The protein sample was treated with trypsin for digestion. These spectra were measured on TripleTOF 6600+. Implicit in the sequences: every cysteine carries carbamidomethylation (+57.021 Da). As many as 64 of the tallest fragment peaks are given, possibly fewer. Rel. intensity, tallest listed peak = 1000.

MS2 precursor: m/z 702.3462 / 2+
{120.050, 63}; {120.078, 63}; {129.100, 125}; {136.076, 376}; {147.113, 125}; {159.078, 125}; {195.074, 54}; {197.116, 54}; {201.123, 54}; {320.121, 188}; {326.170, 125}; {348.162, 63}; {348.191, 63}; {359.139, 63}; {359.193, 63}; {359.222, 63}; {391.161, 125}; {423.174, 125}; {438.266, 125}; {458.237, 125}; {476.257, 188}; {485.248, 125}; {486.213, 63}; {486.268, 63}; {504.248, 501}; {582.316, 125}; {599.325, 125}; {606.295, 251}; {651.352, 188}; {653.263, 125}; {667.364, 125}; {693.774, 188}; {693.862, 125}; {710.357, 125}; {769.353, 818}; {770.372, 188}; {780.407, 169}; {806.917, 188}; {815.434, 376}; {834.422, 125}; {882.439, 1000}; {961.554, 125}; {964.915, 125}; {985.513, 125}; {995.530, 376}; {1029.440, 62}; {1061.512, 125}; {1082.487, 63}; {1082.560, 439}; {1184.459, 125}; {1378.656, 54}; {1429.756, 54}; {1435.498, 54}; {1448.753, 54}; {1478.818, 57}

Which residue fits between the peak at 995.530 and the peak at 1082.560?
A residue mass of 87.032, that of serine (S), matches the observed gap of 87.030.

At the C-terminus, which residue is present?
Lysine, symbol K.

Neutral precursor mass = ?
With 1.00728 as the proton mass, (m/z − 1.00728) × 2 = 1402.678 Da.

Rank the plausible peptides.
ASYSLLYLACDK (confidence 0.99)

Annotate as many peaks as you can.
136.076 imm. Y | 147.113 y_1 | 159.078 b_2 | 201.123 internal-SL | 348.191 internal-YLA | 391.161 b_4-H2O | 504.248 b_5-H2O | 606.295 y_5 | 769.353 y_6 | 780.407 b_7-H2O | 882.439 y_7 | 995.530 y_8 | 1082.560 y_9

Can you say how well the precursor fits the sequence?
The calculated m/z equals 702.3474; accordingly, the error equals -1.7 ppm.